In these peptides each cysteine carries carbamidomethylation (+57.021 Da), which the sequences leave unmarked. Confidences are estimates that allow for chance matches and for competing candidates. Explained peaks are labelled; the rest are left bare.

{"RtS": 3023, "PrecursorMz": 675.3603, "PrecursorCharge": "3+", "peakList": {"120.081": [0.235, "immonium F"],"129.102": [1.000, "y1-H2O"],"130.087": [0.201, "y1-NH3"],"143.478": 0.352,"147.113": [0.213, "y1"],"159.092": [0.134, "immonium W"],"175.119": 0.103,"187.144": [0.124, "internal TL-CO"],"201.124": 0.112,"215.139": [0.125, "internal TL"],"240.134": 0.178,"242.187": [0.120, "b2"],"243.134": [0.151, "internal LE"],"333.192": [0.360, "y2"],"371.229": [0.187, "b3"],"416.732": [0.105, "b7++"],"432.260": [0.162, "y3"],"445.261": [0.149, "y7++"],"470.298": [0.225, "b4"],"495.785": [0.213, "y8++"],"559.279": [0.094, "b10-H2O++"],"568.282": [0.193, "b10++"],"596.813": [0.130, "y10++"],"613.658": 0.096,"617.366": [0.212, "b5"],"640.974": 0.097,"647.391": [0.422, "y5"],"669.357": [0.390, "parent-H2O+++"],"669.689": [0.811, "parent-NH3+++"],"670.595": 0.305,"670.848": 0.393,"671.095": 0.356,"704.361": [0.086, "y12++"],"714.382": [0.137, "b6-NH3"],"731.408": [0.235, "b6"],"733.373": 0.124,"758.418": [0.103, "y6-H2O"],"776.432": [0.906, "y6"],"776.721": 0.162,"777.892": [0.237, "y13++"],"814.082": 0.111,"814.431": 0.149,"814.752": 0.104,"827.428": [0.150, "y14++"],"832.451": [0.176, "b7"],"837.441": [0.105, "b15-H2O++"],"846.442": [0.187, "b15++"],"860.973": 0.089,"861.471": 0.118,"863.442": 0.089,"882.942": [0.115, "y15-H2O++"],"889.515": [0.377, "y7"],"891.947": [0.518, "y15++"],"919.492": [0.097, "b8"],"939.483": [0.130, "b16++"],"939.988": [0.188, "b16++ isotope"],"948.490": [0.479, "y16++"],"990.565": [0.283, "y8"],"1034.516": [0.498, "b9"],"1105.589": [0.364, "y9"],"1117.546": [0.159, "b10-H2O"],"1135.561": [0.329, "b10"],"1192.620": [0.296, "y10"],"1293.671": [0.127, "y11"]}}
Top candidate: KLEVFNTSDTLESKVWK
Reliability: 99%
Modifications: none
Explained intensity: 81%
Protein: Condensin complex subunit dpy-26 (dpy-26, G5EGE9)
Species: Caenorhabditis elegans
Precursor neutral mass: 2023.059 Da
Order not shown by the fragments: S13-K14

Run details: The sample was taken from Caenorhabditis elegans. The sample: treatment: BS3 cross-linking; dose: 0.5 mM BS3; extract: in-gel trypsin digest of cross-linked bands. Digestion enzyme: trypsin. The spectra were recorded on Orbitrap Ascend.